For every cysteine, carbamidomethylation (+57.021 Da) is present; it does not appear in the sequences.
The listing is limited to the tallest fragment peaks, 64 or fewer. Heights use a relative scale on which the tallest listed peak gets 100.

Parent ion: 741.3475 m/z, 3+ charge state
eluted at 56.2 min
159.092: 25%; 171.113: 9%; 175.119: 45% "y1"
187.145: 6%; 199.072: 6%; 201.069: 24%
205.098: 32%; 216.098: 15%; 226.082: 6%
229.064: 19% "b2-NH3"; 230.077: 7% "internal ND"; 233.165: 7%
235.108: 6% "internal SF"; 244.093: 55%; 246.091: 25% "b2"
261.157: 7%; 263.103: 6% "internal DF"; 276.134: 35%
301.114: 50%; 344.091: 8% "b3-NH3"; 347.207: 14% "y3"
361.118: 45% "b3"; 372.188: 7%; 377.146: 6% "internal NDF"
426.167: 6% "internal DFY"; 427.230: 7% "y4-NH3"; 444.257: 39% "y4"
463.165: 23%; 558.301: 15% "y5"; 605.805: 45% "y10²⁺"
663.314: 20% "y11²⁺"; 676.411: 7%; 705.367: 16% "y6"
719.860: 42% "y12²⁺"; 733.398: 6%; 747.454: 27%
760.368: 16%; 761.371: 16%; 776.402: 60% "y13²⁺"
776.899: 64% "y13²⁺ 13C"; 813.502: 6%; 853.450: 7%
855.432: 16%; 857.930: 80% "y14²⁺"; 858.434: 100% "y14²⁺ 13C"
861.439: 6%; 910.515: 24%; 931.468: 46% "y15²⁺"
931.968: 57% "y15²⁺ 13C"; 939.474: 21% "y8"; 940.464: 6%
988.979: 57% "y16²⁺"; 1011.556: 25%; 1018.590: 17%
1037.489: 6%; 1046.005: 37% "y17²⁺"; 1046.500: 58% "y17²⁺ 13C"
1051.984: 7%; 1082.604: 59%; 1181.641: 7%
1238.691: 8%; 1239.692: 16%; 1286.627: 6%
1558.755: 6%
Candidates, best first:
#1 MNDFYILDRDSFFNPATR - 0.99
Explained intensity: 61%

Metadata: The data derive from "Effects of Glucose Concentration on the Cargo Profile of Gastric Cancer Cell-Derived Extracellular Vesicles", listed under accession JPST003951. The specimen is from Mus musculus. The sample: strain: GAN-KP gastric cancer cells; material: extracellular vesicles from conditioned medium. Cleavage enzyme: trypsin. Which instrument? Q Exactive.